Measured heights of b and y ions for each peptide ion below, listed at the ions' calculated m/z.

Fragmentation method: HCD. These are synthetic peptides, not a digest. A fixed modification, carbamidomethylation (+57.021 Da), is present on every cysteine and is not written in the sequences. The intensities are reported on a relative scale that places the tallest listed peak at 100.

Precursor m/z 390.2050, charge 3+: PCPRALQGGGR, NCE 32
175.119   5.0 y1, 256.126   1.0 b4 2+, 258.091   9.0 b2, 289.162   2.0 y3
346.183   11.0 y4, 407.736   3.0 y8 2+, 456.262   100.0 y9 2+, 474.242   6.0 y5
536.277   60.0 y10 2+, 587.326   5.0 y6, 658.363   11.0 y7

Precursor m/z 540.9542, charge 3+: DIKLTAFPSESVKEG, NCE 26
205.082   1.0 y2, 229.118   3.0 b2, 286.176   2.0 b5 2+, 333.177   8.0 y3
357.213   3.0 b3, 395.229   1.0 b7 2+, 416.706   100.0 y8 2+, 432.245   3.0 y4
443.755   2.0 b8 2+, 490.240   7.0 y9 2+, 519.277   11.0 y5, 571.345   2.0 b5
642.382   29.0 b6, 648.320   9.0 y6, 696.872   2.0 y13 2+, 735.352   17.0 y7
789.451   25.0 b7, 832.405   22.0 y8

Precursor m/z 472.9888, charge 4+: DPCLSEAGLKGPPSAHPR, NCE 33
175.119   19.0 y1, 205.119   18.0 y3 2+, 213.087   23.0 b2, 240.638   4.0 y4 2+
272.172   87.0 y2, 316.179   6.0 y9 3+, 332.680   13.0 y6 2+, 353.873   2.0 y10 3+
372.881   9.0 y11 3+, 373.118   39.0 b3, 381.206   38.0 y7 2+, 396.560   22.0 y12 3+
409.231   34.0 y3, 409.717   26.0 y8 2+, 439.574   5.0 y13 3+, 468.585   20.0 y14 3+
473.764   64.0 y9 2+, 480.268   24.0 y4, 486.202   7.0 b4, 506.279   6.0 y15 3+
530.307   9.0 y10 2+, 558.817   36.0 y11 2+, 559.623   5.0 y16 3+, 564.771   8.0 b11 2+
567.300   37.0 y5, 573.234   2.0 b5, 591.974   3.0 y17 3+, 594.336   69.0 y12 2+
658.857   32.0 y13 2+, 664.353   78.0 y6, 702.373   100.0 y14 2+, 758.915   9.0 y15 2+
761.405   45.0 y7, 818.427   93.0 y8, 830.335   3.0 b8, 946.522   17.0 y9

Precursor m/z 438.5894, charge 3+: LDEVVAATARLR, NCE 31
175.119   17.0 y1, 229.118   30.0 b2, 288.203   4.0 y2, 308.698   1.0 y5 2+
344.217   4.0 y6 2+, 358.161   9.0 b3, 379.735   17.0 y7 2+, 429.269   54.0 y8 2+
457.229   2.0 b4, 478.804   37.0 y9 2+, 513.783   3.0 b10 2+, 515.341   1.0 y4
543.325   91.0 y10 2+, 600.838   100.0 y11 2+, 687.426   3.0 y6, 758.463   6.0 y7
857.532   3.0 y8

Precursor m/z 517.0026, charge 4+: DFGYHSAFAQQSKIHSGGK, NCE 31
131.081   2.0 y3 2+, 147.113   14.0 y1, 204.134   4.0 y2, 261.156   6.0 y3
263.103   13.0 b2, 320.124   4.0 b3, 348.188   14.0 y4, 380.876   4.0 y11 3+
407.233   8.0 y8 2+, 471.262   6.0 y9 2+, 485.247   15.0 y5, 528.274   43.0 y15 3+
535.291   6.0 y10 2+, 570.810   13.0 y11 2+, 573.274   2.0 b15 3+, 582.629   8.0 y16 3+
598.331   14.0 y6, 601.636   100.0 y17 3+, 640.299   7.0 b18 3+, 644.344   17.0 y12 2+
650.659   10.0 y18 3+, 679.862   15.0 y13 2+, 723.378   34.0 y14 2+, 726.426   4.0 y7
778.315   3.0 b7, 791.908   7.0 y15 2+, 813.458   11.0 y8, 925.384   2.0 b8
941.516   6.0 y9

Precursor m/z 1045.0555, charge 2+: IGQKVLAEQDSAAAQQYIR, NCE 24
175.119   46.5 y1, 288.203   18.6 y2, 299.171   27.9 b3, 427.266   50.0 b4
451.266   27.9 y3, 526.335   96.5 b5, 579.325   15.1 y4, 639.419   90.7 b6
707.383   62.8 y5, 710.456   70.9 b7, 778.421   39.5 y6, 839.499   50.0 b8
849.458   29.1 y7, 920.495   32.6 y8, 967.557   16.3 b9, 1007.527   83.7 y9
1082.584   69.8 b10, 1122.554   37.2 y10, 1169.616   19.8 b11, 1250.612   66.3 y11
1379.655   66.3 y12, 1382.727   34.9 b14, 1450.692   98.8 y13, 1563.776   100.0 y14
1662.845   54.6 y15, 1914.992   17.4 b18

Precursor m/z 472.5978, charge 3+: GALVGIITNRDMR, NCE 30
129.066   4.0 b2, 175.119   6.0 y1, 242.150   24.0 b3, 306.159   61.0 y2
341.218   3.0 b4, 396.693   2.0 y6 2+, 453.235   6.0 y7 2+, 509.777   5.0 y8 2+
538.287   100.0 y9 2+, 587.822   59.0 y10 2+, 644.364   18.0 y11 2+

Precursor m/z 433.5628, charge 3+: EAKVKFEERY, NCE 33
182.081   5.0 y1, 338.182   19.0 y2, 372.172   3.0 y5 2+, 428.250   14.0 b4
436.219   21.0 y6 2+, 467.225   69.0 y3, 481.253   6.0 b8 2+, 485.753   15.0 y7 2+
549.801   16.0 y8 2+, 556.345   7.0 b5, 559.304   6.0 b9 2+, 585.319   7.0 y9 2+
596.267   100.0 y4, 743.336   96.0 y5, 871.431   31.0 y6, 970.499   12.0 y7

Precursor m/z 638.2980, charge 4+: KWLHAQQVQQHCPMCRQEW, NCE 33
205.097   34.0 y1, 283.166   23.0 b4 2+, 315.182   3.0 b2, 318.684   13.0 b5 2+
382.714   23.0 b6 2+, 428.266   10.0 b3, 446.743   25.0 b7 2+, 462.246   15.0 b11 3+
496.277   15.0 b8 2+, 503.715   26.0 y7 2+, 515.589   8.0 b12 3+, 560.307   15.0 b9 2+
565.325   20.0 b4, 583.731   10.0 y8 2+, 618.299   8.0 y4, 624.336   7.0 b10 2+
636.362   11.0 b5, 652.260   10.0 y9 2+, 692.865   7.0 b11 2+, 696.998   2.0 b16 3+
708.309   14.0 y16 3+, 716.289   2.0 y10 2+, 746.003   3.0 y17 3+, 764.420   7.0 b6
772.881   2.0 b12 2+, 778.330   20.0 y5, 780.319   6.0 y11 2+, 782.698   2.0 b18 3+
808.030   4.0 y18 3+, 829.853   10.0 y12 2+, 893.882   5.0 y13 2+, 909.371   10.0 y6
957.911   3.0 y14 2+, 991.547   5.0 b8, 993.430   7.0 y15 2+, 1006.423   100.0 y7
1061.959   3.0 y16 2+, 1119.606   4.0 b9, 1166.454   18.0 y8, 1247.664   2.0 b10
1303.513   2.0 y9

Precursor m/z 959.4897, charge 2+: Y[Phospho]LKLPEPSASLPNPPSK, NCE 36
147.113   3.0 y1, 234.145   4.0 y2, 331.198   15.0 y3, 357.121   8.0 b2
428.250   100.0 y4, 485.216   23.0 b3, 542.293   4.0 y5, 547.796   4.0 y11 2+
598.300   28.0 b4, 639.346   56.0 y6, 695.353   1.0 b5, 752.430   6.0 y7
824.395   8.0 b6, 839.462   5.0 y8, 910.499   4.0 y9, 997.531   1.0 y10
1094.584   22.0 y11, 1279.633   1.0 b11, 1320.679   32.0 y13, 1433.763   4.0 y14
1490.729   4.0 b13